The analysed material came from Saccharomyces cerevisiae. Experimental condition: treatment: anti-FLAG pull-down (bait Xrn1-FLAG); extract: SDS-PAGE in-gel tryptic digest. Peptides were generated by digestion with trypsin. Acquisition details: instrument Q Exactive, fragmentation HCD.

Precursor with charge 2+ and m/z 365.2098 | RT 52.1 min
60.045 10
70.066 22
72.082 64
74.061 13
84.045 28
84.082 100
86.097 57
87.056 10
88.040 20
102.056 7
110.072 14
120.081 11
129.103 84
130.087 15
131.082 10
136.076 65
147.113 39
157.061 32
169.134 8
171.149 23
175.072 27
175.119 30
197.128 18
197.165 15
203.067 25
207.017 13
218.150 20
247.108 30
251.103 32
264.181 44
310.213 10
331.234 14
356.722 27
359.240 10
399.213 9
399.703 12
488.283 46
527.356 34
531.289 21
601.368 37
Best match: SDPVLAK
How sure: 95%
Runners-up: nothing close
PTMs: none; Elemental formula: C32H56N8O11; Monoisotopic mass: 728.4069 Da; Error: -2.5 ppm; Share of listed intensity explained: 53%; Taxon: Saccharomyces cerevisiae; Residues the ladder does not order: S1-D2, P3-V4
Assignments: 60.045 (a1), 70.066 (imm P), 72.082 (imm V), 84.082 (imm K-NH3), 86.097 (imm L/I), 88.040 (imm D), 129.103 (y1-H2O), 130.087 (y1-NH3), 147.113 (y1), 175.072 (a2), 203.067 (b2), 218.150 (y2), 264.181 (y5^2), 310.213 (internal PVL), 331.234 (y3), 527.356 (y5)